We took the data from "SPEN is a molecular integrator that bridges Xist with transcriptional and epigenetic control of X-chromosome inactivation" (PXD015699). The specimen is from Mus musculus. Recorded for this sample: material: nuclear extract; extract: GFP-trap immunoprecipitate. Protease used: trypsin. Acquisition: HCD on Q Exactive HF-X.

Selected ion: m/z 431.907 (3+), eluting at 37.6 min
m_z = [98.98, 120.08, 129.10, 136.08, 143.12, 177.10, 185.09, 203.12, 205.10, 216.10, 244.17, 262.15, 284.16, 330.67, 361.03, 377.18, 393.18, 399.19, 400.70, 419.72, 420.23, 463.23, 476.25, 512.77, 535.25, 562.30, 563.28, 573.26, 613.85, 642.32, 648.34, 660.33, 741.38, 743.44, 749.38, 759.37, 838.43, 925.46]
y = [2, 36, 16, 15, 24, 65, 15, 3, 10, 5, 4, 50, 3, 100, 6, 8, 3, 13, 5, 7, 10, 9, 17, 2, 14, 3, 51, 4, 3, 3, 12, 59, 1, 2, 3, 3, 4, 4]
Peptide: GLVVSPKDYSTK, 0.90
Mods: none
Molecular formula: C58H96N14O19
Monoisotopic mass: 1292.6976 Da
Intensity explained: 15%
Cleavages seen: 5 of 11
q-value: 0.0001
Observed mass: 1292.699 Da
Order not shown by the fragments: G1-L2, K7-K12
Labelled peaks:
- y6, 741.38
- y7, 838.43
- y7++, 419.72
- y8, 925.46
- y8++, 463.23
- y9++, 512.77
- y10++, 562.30
- y1-H2O, 129.10
- a2, 143.12
- imm Y, 136.08